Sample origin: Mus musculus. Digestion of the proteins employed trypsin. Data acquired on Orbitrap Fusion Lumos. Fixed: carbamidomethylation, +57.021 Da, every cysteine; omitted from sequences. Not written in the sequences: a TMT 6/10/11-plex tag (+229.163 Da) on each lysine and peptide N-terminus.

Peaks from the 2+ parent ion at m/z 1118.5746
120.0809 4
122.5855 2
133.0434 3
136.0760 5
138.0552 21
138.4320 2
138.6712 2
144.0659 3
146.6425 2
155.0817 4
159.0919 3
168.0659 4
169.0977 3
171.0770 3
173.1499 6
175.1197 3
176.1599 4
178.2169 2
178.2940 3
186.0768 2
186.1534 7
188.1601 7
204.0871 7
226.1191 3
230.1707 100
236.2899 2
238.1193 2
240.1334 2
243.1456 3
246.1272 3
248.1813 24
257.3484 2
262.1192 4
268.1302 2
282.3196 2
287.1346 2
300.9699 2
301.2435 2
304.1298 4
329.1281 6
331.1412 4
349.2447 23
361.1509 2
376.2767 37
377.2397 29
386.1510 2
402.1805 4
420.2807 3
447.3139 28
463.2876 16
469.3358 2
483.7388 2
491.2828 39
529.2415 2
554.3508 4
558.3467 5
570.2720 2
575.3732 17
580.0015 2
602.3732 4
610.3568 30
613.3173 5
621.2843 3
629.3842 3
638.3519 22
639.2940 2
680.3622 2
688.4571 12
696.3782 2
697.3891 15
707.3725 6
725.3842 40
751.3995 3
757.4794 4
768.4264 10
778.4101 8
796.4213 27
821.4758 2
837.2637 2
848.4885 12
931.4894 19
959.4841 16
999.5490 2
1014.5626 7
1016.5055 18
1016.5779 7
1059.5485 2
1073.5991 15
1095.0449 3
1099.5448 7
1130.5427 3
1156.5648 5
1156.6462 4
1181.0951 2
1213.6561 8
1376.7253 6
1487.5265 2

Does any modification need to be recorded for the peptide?
Yes, this peptide carries oxidation on M8.

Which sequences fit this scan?
FNFSAYGM(ox)GPACLQAK
P(correct): 99%
Close rivals: none in contention

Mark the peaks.
tag ion (230.17); b4 (725.38); b2 (491.28); y1 (376.28); a3 (610.36); b1 (377.24); y2 (447.31); b5 (796.42); a1 (349.24); b3 (638.35); a6 (931.49); b7 (1016.51); y3 (575.37); a2 (463.29); b6 (959.48); y8 (1073.60); a4 (697.39); y4 (688.46); y5 (848.49); a5 (768.43); b5-H2O (778.41); y10-CH4SO (1213.66); y7 (1016.58); b8-CH4SO (1099.54); b4-H2O (707.37); PAC internal (329.13); y11-CH4SO (1376.73); y3-NH3 (558.35); immonium Y (136.08); b9-CH4SO (1156.56); immonium F (120.08); GP internal (155.08); CLQ internal (402.18); NF internal (262.12); GPA internal (226.12); immonium C(cam) (133.04); PA internal (169.10); GPAC internal (386.15); y7-NH3 (999.55); PACLQ internal (570.27)

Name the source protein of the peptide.
Glycine receptor subunit alpha-1 (Glra1, Q64018), residues 370 to 385.

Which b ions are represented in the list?
b1, b2, b3, b4, b5, b6 and b7.

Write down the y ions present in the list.
y1, y2, y3, y4, y5, y7 and y8.

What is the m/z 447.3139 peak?
m/z 447.3139 is y2: the last 2 residues (AK), charge 1+.